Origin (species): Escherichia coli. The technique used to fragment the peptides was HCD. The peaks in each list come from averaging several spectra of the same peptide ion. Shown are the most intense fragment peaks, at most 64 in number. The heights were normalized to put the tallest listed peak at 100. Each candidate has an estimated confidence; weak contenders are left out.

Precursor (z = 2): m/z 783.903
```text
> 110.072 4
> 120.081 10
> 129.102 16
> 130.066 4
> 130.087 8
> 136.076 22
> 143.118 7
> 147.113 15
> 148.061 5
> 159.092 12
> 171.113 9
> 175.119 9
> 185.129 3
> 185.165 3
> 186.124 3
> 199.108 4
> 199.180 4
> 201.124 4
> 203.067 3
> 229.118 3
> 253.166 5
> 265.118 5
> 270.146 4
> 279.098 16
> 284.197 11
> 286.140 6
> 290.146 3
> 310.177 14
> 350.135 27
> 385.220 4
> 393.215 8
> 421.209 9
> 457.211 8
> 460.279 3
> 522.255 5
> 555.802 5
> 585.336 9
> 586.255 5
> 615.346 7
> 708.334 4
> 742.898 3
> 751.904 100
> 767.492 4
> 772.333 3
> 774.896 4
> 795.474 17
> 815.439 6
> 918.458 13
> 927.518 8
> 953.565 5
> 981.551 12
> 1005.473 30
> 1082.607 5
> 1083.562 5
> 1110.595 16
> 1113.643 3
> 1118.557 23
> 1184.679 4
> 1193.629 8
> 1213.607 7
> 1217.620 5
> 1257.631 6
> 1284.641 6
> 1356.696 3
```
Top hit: LRDLSPLWEM[Oxidation]YK, probability 99%
PTMs: oxidation on M10
Elemental formula: C72H111N17O20S
Monoisotopic mass: 1565.7912 Da
Backbone bonds with an ion: 7 of 11
Protein match: Cysteine desulfurase IscS (iscS, P0A6B7)
Protein positions: 380-391
Protein's organism: Escherichia coli
Order taken from the database: L1-D3, L4-S5, P6-L7
Interpreted peaks: y1 = 147.11, y2 = 310.18, y3 = 457.21, y4 = 586.26, y5 = 772.33, b3 = 385.22, b5 = 585.34, b7 = 795.47, b8 = 981.55, b9 = 1110.60, b9 2+ = 555.80, b10 = 1257.63, y1-H2O = 129.10, y1-NH3 = 130.09, y3-CH4SO = 393.22, y4-CH4SO = 522.26, y5-CH4SO = 708.33, b2-NH3 = 253.17, b10-CH4SO = 1193.63, b11-CH4SO = 1356.70, a8 = 953.57, a9 = 1082.61, precursor-CH4SO 2+ = 751.90, precursor-H2O 2+ = 774.90, Imm-Y = 136.08, Imm-W = 159.09